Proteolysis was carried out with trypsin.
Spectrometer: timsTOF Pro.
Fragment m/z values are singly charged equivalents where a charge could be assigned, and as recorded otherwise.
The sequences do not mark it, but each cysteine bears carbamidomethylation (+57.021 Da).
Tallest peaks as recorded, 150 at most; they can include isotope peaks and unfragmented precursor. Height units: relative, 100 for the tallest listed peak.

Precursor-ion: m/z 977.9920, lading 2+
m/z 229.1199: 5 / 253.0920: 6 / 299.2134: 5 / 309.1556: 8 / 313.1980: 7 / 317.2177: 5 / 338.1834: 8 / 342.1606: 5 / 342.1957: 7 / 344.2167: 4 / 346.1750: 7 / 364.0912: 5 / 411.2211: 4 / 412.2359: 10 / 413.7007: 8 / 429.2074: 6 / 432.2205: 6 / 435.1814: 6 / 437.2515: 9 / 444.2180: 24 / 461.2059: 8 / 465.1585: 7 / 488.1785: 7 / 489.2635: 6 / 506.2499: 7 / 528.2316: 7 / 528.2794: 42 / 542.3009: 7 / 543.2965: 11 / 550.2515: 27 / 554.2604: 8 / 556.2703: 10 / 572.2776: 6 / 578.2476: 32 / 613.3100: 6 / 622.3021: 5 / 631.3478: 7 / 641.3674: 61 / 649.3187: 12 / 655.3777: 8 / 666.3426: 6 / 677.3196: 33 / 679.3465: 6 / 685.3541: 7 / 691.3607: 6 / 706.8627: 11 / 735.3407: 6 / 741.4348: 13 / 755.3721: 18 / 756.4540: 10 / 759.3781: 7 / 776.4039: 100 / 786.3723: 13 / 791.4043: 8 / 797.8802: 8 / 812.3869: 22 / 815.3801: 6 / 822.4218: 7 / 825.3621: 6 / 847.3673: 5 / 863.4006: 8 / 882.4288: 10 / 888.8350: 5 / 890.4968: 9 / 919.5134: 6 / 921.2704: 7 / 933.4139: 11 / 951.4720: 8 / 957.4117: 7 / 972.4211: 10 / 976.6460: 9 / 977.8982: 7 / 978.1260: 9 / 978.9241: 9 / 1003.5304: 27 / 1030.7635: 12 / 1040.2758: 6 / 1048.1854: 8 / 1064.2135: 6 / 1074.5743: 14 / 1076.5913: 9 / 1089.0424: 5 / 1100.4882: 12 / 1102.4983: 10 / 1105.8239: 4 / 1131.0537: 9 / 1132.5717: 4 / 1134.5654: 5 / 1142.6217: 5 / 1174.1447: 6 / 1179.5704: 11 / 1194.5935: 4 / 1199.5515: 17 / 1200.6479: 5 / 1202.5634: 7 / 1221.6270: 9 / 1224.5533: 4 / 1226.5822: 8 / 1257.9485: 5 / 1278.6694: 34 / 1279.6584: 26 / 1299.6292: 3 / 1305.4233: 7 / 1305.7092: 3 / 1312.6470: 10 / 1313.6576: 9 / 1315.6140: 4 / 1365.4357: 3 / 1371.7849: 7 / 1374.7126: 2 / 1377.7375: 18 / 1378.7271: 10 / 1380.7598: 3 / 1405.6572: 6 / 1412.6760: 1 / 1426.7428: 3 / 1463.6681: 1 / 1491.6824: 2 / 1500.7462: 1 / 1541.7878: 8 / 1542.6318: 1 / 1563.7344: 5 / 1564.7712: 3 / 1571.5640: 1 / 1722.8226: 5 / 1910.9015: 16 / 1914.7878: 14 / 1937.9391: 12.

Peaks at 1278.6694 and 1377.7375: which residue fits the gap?
The difference is 99.0681, which corresponds to valine (V), residue mass 99.0684.

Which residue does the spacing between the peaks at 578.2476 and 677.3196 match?
The distance between the peaks is 99.0720, which fits the residue mass of valine (V), 99.0684.

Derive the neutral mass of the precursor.
Mass (neutral) 1953.969 Da, computed as (m/z − 1.00728) × 2.

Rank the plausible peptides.
N[+0.9840]LEGYVGFANLPNQVYR
Reliability: fairly high, 90%
Close rivals: none

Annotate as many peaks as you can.
y(2) 338.1834 | y(3) 437.2515 | y(5) 679.3465 | y(6) 776.4039 | y(8) 1003.5304 | y(9) 1074.5743 | y(10) 1221.6270 | y(11) 1278.6694 | y(12) 1377.7375 | b(2) 229.1199 | b(5) 578.2476 | b(6) 677.3196 | b(11) 1179.5704 | y(6)-NH3 759.3781 | b(8)-H2O 863.4006 | b(14)-H2O 1500.7462 | a(5) 550.2515 | a(6) 649.3187